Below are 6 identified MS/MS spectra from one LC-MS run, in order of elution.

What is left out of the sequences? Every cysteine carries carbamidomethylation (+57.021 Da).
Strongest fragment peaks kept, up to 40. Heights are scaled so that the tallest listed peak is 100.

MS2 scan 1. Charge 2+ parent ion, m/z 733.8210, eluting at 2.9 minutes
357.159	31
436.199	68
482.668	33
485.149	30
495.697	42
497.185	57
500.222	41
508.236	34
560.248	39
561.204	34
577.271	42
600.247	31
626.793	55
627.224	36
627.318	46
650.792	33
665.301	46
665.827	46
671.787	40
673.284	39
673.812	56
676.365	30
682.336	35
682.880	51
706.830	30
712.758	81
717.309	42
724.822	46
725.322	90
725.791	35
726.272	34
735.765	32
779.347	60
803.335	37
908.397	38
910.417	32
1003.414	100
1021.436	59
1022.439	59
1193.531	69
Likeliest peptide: CLTANQNSAATCR (confidence 99%)
Matched intensity: 26%
Bonds covered: 6 of 12
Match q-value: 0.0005
From protein: Probable helicase senataxin (Setx, A2AKX3)
Location: 983-995
Taxon: Mus musculus
Ions assigned:
  1193.531 y11
  436.199 y3
  779.347 y7
  1022.439 y9 13C
  1021.436 y9
  724.822 parent-H2O(2+)
  665.301 y6
  560.248 b5
  357.159 b3-H2O

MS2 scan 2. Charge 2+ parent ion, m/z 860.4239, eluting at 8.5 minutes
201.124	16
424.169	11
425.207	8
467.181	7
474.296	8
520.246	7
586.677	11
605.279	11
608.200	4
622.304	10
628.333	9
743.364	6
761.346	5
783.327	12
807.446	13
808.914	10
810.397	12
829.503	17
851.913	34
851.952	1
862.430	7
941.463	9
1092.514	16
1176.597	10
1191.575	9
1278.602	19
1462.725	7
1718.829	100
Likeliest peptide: QEIASVTETQIDETR (confidence 90%)
Matched intensity: 34%
Bonds covered: 6 of 14
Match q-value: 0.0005
From protein: Dynein axonemal heavy chain 3 (Dnah3, Q8BW94)
Location: 3244-3258
Taxon: Mus musculus
Ions assigned:
  851.913 parent-NH3(2+)
  1278.602 y11
  1092.514 y9
  1191.575 y10
  941.463 b9-H2O
  628.333 b6
  425.207 b4-NH3
  1462.725 y13
  520.246 y4
  862.430 y7
  743.364 y6-H2O

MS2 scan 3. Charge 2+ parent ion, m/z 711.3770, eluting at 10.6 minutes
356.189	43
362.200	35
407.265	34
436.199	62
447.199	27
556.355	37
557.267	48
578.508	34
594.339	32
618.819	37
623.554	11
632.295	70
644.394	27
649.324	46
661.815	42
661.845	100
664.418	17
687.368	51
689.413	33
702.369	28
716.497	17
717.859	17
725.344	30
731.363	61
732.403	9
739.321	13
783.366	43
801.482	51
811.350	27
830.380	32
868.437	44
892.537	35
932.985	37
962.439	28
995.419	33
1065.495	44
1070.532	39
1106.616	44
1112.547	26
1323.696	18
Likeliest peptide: VPLPFHVEQEAR (confidence 99%)
Matched intensity: 25%
Bonds covered: 6 of 11
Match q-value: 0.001
From protein: thioredoxin-dependent peroxiredoxin (Prdx4, B1AZS9)
Location: 25-36
Taxon: Mus musculus
Ions assigned:
  661.845 y11(2+)
  632.295 y5
  731.363 y6
  868.437 y7
  407.265 b4
  702.369 parent-H2O(2+)
  1112.547 y9

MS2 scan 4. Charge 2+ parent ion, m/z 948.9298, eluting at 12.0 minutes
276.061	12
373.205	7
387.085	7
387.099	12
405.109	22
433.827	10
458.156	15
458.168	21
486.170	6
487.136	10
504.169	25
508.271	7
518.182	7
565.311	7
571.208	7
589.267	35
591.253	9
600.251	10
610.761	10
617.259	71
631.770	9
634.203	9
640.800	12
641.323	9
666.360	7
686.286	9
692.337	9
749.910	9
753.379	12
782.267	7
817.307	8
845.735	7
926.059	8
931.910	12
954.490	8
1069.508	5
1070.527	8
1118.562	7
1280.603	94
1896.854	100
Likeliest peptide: ECDVLPDDTVSTLYNR (confidence 90%)
Matched intensity: 63%
Bonds covered: 6 of 15
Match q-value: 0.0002
From protein: Cytosolic 10-formyltetrahydrofolate dehydrogenase (Aldh1l1, Q8R0Y6)
Location: 151-166
Taxon: Mus musculus
Ions assigned:
  1896.854 parent
  1280.603 y11
  617.259 b5
  589.267 a5
  504.169 b4
  405.109 b3
  753.379 y6
  387.099 b3-H2O
  640.800 y11(2+)
  276.061 int. CD
  565.311 y4
  666.360 y5
  486.170 b4-H2O

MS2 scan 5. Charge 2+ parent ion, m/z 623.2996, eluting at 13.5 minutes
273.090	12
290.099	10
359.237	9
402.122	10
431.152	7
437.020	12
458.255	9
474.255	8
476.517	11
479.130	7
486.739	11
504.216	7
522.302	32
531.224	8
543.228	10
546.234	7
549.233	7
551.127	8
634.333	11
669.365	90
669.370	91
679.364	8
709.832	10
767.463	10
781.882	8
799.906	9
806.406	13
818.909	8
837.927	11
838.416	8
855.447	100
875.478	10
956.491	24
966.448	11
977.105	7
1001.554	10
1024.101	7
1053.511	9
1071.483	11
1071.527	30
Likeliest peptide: SSDTWFYLAR (confidence 99%)
Matched intensity: 47%
Bonds covered: 7 of 9
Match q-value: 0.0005
From protein: Sodium/potassium-transporting ATPase subunit alpha-4 (Atp1a4, Q9WV27)
Location: 425-434
Taxon: Mus musculus
Ions assigned:
  855.447 y6
  669.370 y5
  522.302 y4
  1071.527 y8
  956.491 y7
  1071.483 b9
  290.099 b3
  1053.511 y8-H2O
  359.237 y3
  838.416 y6-NH3

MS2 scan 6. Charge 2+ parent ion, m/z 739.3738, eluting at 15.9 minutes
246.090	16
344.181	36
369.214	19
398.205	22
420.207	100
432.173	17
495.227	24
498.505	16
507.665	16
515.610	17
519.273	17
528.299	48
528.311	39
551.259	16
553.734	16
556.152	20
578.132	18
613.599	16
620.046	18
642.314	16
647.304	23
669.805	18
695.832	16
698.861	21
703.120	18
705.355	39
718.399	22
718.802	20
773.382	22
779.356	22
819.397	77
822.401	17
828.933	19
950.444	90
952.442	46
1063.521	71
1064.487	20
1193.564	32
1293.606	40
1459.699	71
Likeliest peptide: ALTELMNWVSEGK (confidence 99%)
Matched intensity: 48%
Bonds covered: 7 of 12
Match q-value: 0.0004
From protein: Prostaglandin reductase 1 (Ptgr1, Q91YR9)
Location: 283-295
Taxon: Mus musculus
Ions assigned:
  420.207 y4
  950.444 y8
  819.397 y7
  1063.521 y9
  528.299 b5
  1293.606 y11
  705.355 y6
  344.181 int. LTE
  647.304 y11(2+)
  773.382 b7
  519.273 y5
  246.090 int. MN

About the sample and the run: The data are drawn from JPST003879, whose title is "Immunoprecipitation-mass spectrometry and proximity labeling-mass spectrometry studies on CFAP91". The sample was sourced from Mus musculus. The study asks which proteins interact with or lie close to the radial spoke 3 protein CFAP91 in mouse testis and sperm. Testis lysates from wild-type mice and from Cfap91 knockout mice rescued with a CFAP91-BioID2-3xFLAG transgene were immunoprecipitated with anti-FLAG. Sperm from the same genotypes were biotin-labelled and streptavidin pull-downs were analysed by LC-MS/MS. Recorded for this sample: method: nanoLC-MS/MS, timsTOF Pro. Digestion: trypsin.